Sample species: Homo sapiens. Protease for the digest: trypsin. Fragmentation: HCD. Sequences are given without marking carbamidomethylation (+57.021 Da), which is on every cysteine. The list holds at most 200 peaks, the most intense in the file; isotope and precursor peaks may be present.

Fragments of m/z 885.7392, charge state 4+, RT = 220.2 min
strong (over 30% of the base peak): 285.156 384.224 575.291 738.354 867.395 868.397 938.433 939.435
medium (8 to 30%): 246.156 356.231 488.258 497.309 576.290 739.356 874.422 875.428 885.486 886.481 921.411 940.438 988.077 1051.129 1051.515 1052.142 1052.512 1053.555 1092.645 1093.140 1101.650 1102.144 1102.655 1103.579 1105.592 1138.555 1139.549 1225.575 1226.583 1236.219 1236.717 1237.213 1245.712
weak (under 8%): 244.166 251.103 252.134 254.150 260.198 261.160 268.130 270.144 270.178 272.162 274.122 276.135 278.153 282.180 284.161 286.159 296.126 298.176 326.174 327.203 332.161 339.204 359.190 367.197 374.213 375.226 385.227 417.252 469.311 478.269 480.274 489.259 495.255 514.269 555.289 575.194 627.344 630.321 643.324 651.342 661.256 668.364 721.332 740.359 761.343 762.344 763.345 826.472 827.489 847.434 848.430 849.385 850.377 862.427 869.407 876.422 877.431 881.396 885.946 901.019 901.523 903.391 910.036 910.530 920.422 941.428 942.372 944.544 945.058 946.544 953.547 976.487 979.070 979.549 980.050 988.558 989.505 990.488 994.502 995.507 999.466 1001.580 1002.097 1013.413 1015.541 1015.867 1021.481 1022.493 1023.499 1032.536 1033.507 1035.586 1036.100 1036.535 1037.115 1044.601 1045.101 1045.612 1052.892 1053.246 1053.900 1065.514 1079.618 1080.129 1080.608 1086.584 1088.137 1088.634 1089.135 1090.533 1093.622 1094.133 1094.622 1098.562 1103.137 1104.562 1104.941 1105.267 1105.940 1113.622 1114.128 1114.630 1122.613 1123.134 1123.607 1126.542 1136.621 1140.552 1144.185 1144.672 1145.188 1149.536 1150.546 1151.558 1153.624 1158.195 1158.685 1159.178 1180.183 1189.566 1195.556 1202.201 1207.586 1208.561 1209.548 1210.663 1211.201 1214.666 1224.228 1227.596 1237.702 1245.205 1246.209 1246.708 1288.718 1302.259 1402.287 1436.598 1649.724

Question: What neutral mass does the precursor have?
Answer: Result 3538.928 Da; calc: (m/z − 1.00728) × 4.

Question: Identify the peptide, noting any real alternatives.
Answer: NLGVIFGPSLIRPRPTTAPITISSLAEYSNQAR
Confidence in the match: 0.99

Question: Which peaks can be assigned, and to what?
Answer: 938.43 [y8]; 867.40 [y7]; 738.35 [y6]; 285.16 [b3]; 939.44 [y8 isotope]; 575.29 [y5]; 384.22 [b4]; 868.40 [y7 isotope]; 739.36 [y6 isotope]; 1102.14 [b21++ isotope]; 1236.72 [b24-H2O++ isotope]; 488.26 [y4]; 1237.21 [b24-H2O++ 2nd isotope]; 1093.14 [b21-NH3++]; 1225.58 [y11]; 1101.65 [b21++]; 1236.22 [b24-H2O++]; 1138.56 [y10]; 1102.66 [b21++ 2nd isotope]; 576.29 [y5 isotope]; 1051.52 [y9]; 940.44 [y8 2nd isotope]; 1226.58 [y11 isotope]; 1092.65 [b21-H2O++]; 246.16 [y2]; 1051.13 [b20++]; 1052.51 [y9 isotope]; 1245.71 [b24++ isotope]; 1139.55 [y10 isotope]; 356.23 [a4]; 497.31 [b5]; 921.41 [y8-NH3]; 869.41 [y7 2nd isotope]; 1105.27 [y31+++ isotope]; 1246.21 [b24++ 2nd isotope]; 849.39 [y7-H2O]; 286.16 [b3 isotope]; 740.36 [y6 2nd isotope]; 374.21 [y3]; 270.14 [internal TAP]; 901.52 [b17-H2O++]; 1104.94 [y31+++]; 1245.21 [b24++]; 920.42 [y8-H2O]; 385.23 [b4 isotope]; 721.33 [y6-NH3]; 489.26 [y4 isotope]; 1246.71 [b24++ 3rd isotope]; 1227.60 [y11 2nd isotope]; 850.38 [y7-NH3]; 1158.20 [b22++]; 1122.61 [b32+++]; 367.20 [b4-NH3]; 1140.55 [y10 2nd isotope]; 1208.56 [y11-NH3]; 469.31 [a5]; 272.16 [internal SLA]; 268.13 [b3-NH3]; 627.34 [b6-NH3]; 298.18 [internal PSL]; 1033.51 [y9-H2O]; 252.13 [internal TAP-H2O]; 251.10 [internal YS]; 359.19 [internal SSLA]; 261.16 [internal IF]; 282.18 [internal API]; 417.25 [internal GVIF]; 254.15 [internal SLA-H2O]

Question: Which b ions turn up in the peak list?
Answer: b3, b4, b5, b20, b21, b22, b24 and b32.

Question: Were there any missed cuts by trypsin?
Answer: Missed sites: 0.

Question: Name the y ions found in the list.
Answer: y2, y3, y4, y5, y6, y7, y8, y9, y10, y11 and y31.